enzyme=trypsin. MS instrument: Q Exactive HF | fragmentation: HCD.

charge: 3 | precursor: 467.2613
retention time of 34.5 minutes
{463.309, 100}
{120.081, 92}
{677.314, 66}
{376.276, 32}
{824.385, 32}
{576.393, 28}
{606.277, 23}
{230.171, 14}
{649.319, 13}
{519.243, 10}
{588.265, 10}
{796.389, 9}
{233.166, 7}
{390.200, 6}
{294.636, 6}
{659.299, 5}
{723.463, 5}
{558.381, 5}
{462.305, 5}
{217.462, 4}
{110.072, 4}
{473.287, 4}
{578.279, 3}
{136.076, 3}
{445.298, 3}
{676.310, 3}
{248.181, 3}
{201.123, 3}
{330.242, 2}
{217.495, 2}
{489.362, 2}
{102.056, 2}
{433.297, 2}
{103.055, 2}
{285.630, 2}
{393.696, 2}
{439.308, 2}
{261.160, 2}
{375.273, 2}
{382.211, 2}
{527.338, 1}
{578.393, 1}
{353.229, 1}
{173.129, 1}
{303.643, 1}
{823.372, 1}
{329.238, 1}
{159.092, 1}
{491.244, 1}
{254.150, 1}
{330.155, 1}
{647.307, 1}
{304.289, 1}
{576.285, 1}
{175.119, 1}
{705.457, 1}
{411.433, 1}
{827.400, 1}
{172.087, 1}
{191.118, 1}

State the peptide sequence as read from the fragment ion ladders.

The neutral mass calculated from the precursor m/z 467.2613 and charge 3+ is 1398.762 Da.

Stepping through the y ions from the C-terminus, beginning from water plus a proton (19.018):
y1 376.276: +357.258 = K(+229.16)
y2 463.309: +87.033 = S
y3 576.393: +113.084 = L/I
y4 723.463: +147.070 = F
Step from the last y ion to MH+: 676.31 = a stretch of undetermined residues

b ions in order from the N-terminus, measured from a proton (1.007):
b1 390.200: +389.193 = C(+57.02) with the terminal +229.16
b2 519.243: +129.043 = E
b3 606.277: +87.034 = S
b4 677.314: +71.037 = A
b5 824.385: +147.071 = F
Step from the last b ion to MH+ less water: 557.37 = a stretch of undetermined residues

The peptide matched here is (tmt)-C(cam)ESAFLSK(tmt); its mass is calculated as 1398.758 Da. Note that the steps do not separate L from I.

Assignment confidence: 0.99
Marked peaks:
* 102.056 = Imm-E
* 120.081 = Imm-F
* 173.129 = internal LS-CO
* 201.123 = internal LS
* 230.171 = whole tag
* 233.166 = internal FL-CO
* 261.160 = internal FL
* 353.229 = y(4)-H2O^2
* 376.276 = y(1)
* 390.200 = b(1)
* 445.298 = y(2)-H2O
* 463.309 = y(2)
* 519.243 = b(2)
* 558.381 = y(3)-H2O
* 576.393 = y(3)
* 578.279 = a(3)
* 588.265 = b(3)-H2O
* 606.277 = b(3)
* 649.319 = a(4)
* 659.299 = b(4)-H2O
* 677.314 = b(4)
* 705.457 = y(4)-H2O
* 723.463 = y(4)
* 796.389 = a(5)
* 824.385 = b(5)